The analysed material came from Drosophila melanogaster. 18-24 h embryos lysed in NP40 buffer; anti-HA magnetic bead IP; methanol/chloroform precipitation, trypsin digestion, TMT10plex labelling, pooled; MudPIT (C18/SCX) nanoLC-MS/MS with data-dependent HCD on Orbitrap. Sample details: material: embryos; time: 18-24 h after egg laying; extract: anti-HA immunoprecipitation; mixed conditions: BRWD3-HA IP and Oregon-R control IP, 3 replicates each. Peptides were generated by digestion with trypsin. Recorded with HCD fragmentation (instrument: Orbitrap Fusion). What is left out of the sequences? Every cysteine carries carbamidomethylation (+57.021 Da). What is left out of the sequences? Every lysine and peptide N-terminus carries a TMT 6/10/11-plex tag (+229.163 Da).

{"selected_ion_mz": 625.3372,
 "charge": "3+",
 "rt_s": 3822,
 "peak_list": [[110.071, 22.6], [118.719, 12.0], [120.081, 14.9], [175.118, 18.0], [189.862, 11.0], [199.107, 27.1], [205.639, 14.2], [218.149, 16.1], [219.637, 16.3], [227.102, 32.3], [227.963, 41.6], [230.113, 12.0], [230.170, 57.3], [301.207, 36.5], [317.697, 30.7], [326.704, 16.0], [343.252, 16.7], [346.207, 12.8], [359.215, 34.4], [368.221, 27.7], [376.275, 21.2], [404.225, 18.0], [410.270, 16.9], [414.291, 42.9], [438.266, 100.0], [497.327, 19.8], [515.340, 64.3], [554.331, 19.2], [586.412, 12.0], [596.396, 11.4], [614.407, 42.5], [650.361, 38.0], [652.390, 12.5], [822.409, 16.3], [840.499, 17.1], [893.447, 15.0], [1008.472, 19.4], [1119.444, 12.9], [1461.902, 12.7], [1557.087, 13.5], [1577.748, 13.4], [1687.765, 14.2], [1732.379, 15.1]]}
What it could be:
  AHITTLDAGDVFTAGR (almost certain, 99%)
Precursor mass error: +0.1 ppm
Intensity explained: 46%
Cleavages seen: 9 of 15
From protein: Transferrin 2 (Tsf2, Q9VTZ5)
Precursor neutral mass: 1872.990 Da
Peak assignments:
438.266	b2
230.170	intact tag
650.361	y6
301.207	b1
317.697	b4-H2O++
368.221	b5-H2O++
110.071	imm H
1008.472	y10
404.225	y4
175.118	y1
410.270	a2
219.637	b2++
822.409	y8
326.704	b4++
893.447	y9
120.081	imm F
230.113	internal-TAG